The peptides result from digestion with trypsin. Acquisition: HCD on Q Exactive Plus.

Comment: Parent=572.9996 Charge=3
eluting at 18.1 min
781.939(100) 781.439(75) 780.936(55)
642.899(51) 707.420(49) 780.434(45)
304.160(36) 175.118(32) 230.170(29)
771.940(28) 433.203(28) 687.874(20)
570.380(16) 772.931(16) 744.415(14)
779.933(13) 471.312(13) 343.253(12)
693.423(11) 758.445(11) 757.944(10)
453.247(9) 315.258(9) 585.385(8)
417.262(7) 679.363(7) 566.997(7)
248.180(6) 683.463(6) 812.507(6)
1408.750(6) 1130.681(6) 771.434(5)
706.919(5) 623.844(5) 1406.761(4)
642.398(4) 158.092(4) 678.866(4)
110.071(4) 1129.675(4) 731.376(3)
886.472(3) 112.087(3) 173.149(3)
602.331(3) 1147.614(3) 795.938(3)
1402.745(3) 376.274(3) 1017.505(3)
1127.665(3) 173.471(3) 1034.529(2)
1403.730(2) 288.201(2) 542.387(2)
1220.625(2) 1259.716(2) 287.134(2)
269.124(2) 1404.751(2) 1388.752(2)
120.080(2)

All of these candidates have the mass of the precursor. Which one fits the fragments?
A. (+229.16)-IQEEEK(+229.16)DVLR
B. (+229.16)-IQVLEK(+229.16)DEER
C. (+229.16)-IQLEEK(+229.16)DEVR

Option B, (+229.16)-IQVLEK(+229.16)DEER. Matched b and y ions: 7 for A, 17 for B and 6 for C.

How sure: 99%
What each peak is:
175.118	y1
304.160	y2
433.203	y3
453.247	y5++
1034.529	y6
1147.614	y7
623.844	y8++
687.874	y9++
343.253	b1
471.312	b2
570.380	b3
683.463	b4
812.507	b5
585.385	b6++
642.899	b7++
707.420	b8++
771.940	b9++
158.092	y1-NH3
287.134	y2-NH3
1017.505	y6-NH3
678.866	y9-H2O++
679.363	y9-NH3++
315.258	a1
542.387	a3
566.997	prec-H2O+++
602.331	internal EK(+229.16)D
731.376	internal EK(+229.16)DE
112.087	imm R-NH3
230.170	whole tag